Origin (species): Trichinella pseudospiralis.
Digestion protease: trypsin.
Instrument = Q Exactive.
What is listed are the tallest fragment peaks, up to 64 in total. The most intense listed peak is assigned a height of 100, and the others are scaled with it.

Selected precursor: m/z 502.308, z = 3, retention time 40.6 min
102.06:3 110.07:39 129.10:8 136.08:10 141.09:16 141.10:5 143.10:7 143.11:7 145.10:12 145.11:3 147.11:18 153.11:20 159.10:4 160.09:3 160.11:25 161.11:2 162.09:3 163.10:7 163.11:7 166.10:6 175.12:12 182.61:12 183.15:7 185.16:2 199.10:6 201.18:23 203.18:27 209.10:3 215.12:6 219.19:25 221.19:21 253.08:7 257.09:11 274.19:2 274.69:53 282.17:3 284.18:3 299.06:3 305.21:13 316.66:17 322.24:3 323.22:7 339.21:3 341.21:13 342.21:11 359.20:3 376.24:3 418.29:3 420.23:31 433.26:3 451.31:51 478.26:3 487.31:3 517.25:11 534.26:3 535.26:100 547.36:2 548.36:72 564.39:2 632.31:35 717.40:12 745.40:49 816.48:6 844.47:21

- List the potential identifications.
  (itraq8)-DDPIVLPK(itraq8)
ID confidence: high

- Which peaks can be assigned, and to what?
  451.31,y1
548.36,y2
274.69,y2(2+)
420.23,b1
535.26,b2
632.31,b3
745.40,b4
844.47,b5
517.25,b2-H2O
717.40,a4
305.21,cleaved tag

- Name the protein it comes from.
  Uncharacterized protein (T4D_9123, A0A0V1G001), residues 305 to 312 (other genes whose proteins hold it: 6).